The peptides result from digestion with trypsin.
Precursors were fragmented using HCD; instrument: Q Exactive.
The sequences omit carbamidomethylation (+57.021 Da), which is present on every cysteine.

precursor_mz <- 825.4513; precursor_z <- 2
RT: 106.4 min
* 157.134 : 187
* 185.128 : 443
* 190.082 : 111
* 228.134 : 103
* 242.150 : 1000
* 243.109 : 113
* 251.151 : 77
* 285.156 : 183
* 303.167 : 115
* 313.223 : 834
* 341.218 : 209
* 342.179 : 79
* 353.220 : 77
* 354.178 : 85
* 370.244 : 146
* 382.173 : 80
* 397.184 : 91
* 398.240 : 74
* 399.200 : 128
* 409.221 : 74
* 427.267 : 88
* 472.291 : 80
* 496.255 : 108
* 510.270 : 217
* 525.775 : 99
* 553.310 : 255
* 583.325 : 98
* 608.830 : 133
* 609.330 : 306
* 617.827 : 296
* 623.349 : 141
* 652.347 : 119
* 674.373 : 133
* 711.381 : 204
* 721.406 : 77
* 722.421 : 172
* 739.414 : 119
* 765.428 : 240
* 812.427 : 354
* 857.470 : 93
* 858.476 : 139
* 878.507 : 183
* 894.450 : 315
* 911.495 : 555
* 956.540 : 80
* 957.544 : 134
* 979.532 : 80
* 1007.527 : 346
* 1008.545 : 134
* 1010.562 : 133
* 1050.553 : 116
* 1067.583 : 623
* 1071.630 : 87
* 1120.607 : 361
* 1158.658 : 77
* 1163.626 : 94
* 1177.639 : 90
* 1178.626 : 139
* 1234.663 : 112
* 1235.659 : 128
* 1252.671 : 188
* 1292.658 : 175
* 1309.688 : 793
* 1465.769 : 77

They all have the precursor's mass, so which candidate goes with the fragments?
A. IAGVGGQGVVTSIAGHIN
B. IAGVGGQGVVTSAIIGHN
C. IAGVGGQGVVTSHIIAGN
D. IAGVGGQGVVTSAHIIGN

D fits best.

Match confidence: 99%
Interpreted peaks:
y2: 190.082
y3: 303.167
y5: 553.310
y7: 711.381
y8: 812.427
y9: 911.495
y10: 1010.562
y11: 1067.583
y13: 1252.671
y14: 1309.688
y16: 1465.769
b2: 185.128
b3: 242.150
b4: 341.218
b5: 398.240
b7: 583.325
b9: 739.414
b14: 1234.663
b14^2+: 617.827
b15^2+: 674.373
y3-H2O: 285.156
y11-NH3: 1050.553
y12-H2O: 1177.639
y12-NH3: 1178.626
y14-NH3: 1292.658
b9-H2O: 721.406
b12-H2O: 1008.545
b14-H2O^2+: 608.830
a2: 157.134
a4: 313.223
a5: 370.244
int(AGV): 228.134
int(GGQ): 243.109
int(HI): 251.151
int(VGGQ): 342.179
int(TSAH): 397.184
int(SAHI): 409.221
b14 13C: 1235.659